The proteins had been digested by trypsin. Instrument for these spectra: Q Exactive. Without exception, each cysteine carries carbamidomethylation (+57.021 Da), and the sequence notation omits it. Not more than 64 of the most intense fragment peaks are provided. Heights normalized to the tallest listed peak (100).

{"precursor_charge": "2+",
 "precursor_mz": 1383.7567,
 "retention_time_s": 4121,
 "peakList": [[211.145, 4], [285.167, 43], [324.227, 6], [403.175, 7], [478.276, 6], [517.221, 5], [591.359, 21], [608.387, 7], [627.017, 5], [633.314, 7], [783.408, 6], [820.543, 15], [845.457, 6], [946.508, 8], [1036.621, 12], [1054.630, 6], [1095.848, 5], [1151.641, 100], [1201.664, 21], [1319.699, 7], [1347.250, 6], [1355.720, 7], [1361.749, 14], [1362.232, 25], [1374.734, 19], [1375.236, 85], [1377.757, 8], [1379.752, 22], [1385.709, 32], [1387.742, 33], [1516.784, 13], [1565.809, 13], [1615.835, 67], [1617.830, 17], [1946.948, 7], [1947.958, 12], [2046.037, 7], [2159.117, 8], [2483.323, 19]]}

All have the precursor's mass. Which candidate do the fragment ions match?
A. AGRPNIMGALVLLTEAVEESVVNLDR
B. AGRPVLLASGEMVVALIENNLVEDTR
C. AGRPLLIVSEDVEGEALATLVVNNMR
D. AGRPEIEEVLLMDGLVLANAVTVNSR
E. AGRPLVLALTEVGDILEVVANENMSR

C

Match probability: 99%
Fragment ions:
211.145  internal PL
285.167  b3
324.227  internal PLL
403.175  y3-NH3
478.276  b5-NH3
517.221  y4-NH3
591.359  b6-NH3
608.387  b6
633.314  y5
783.408  b15++
820.543  b8
845.457  y7
946.508  y8
1036.621  b10
1151.641  b11
1201.664  y11
1319.699  y24++
1361.749  b13-H2O
1374.734  p-H2O++
1375.236  p-NH3++
1379.752  b13
1387.742  y13
1516.784  y14
1565.809  b15
1615.835  y15
1946.948  y18
1947.958  y18 13C
2046.037  y19
2159.117  y20